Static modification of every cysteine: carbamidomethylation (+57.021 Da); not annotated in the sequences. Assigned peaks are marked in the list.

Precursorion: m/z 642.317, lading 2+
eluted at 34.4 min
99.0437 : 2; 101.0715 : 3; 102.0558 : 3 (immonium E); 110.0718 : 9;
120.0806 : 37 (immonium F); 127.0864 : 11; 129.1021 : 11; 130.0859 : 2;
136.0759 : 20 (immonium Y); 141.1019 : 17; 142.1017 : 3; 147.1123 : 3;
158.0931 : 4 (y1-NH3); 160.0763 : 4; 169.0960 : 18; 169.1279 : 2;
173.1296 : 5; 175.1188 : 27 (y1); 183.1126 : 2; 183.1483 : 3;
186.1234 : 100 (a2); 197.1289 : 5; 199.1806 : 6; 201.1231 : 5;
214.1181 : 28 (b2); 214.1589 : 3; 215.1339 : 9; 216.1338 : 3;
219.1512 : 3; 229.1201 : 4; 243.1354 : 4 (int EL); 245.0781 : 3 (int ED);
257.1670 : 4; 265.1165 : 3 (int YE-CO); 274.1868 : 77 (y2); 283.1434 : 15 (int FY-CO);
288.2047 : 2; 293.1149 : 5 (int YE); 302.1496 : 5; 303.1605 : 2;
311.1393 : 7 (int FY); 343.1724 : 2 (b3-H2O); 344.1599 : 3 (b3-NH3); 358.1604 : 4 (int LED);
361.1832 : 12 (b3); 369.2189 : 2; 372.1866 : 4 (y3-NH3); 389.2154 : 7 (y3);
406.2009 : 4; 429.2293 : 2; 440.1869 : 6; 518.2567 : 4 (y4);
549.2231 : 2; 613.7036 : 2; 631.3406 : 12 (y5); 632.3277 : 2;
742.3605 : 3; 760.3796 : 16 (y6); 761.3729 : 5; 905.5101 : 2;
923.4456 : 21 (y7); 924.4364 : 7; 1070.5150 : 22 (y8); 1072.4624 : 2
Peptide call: NVFYELEDVR 99%
Chemical formula: C58H86N14O19; Calculated mass: 1282.6194 Da; Intensity explained: 70%; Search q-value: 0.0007; Precursor neutral mass: 1282.619 Da

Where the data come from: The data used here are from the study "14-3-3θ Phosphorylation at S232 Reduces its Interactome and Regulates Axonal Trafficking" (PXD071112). The biological source of the sample is Mus musculus. Experimental condition: material: cerebral cortex; genotype: 14-3-3θ S232A knock-in; sex: male; time: 3 months of age; extract: anti-14-3-3θ immunoprecipitation. The proteins were cleaved with trypsin. Instrument: LTQ Orbitrap Velos; fragmentation: HCD.